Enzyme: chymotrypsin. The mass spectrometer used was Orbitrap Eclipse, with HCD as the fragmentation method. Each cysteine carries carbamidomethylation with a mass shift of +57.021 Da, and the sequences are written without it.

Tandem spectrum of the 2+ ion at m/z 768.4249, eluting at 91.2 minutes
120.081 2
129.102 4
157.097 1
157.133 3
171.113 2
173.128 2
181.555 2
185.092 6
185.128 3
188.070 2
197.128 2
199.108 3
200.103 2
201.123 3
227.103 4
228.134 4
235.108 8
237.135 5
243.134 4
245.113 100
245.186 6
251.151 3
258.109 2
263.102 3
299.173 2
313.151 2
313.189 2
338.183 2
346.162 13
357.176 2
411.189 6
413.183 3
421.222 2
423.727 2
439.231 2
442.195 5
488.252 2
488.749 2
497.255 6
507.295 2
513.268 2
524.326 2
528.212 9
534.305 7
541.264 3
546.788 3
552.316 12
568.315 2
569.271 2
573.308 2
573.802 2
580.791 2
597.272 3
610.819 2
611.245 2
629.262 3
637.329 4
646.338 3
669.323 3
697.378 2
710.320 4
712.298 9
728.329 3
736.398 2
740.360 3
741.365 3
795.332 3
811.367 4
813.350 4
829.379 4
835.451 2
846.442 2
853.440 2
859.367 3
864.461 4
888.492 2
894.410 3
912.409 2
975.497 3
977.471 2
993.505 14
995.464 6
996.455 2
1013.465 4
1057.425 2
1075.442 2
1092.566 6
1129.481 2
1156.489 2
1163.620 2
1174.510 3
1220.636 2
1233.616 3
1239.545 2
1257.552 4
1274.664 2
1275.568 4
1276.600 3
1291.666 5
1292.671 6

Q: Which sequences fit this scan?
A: VHTTLPSQEVQALL
Assignment confidence: near certain

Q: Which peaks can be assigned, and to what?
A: y2 = 245.186, b2 = 237.135, b3 = 338.183, b4 = 439.231, b5 = 552.316, b7 = 736.398, b8 = 864.461, b9 = 993.505, b9²⁺ = 497.255, b10 = 1092.566, b10²⁺ = 546.788, b11 = 1220.636, b11²⁺ = 610.819, b12 = 1291.666, b12²⁺ = 646.338, b4-H2O = 421.222, b5-H2O = 534.305, b8-H2O = 846.442, b8-H2O²⁺ = 423.727, b9-H2O = 975.497, b9-H2O²⁺ = 488.252, b12-H2O²⁺ = 637.329, int(VQA) = 299.173, int(PSQ) = 313.151, int(QAL) = 313.189, int(QEV) = 357.176, int(PSQE) = 442.195, int(PSQEV) = 541.264, int(PSQEVQ) = 669.323, b9-H2O²⁺ M+1 = 488.749, b12 M+1 = 1292.671

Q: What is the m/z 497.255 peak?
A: Ion b9²⁺ is the peak at m/z 497.255: the first 9 residues (VHTTLPSQE), charge 2+.

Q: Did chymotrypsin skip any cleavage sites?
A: The missed-cleavage count is 1, with no cut after L13.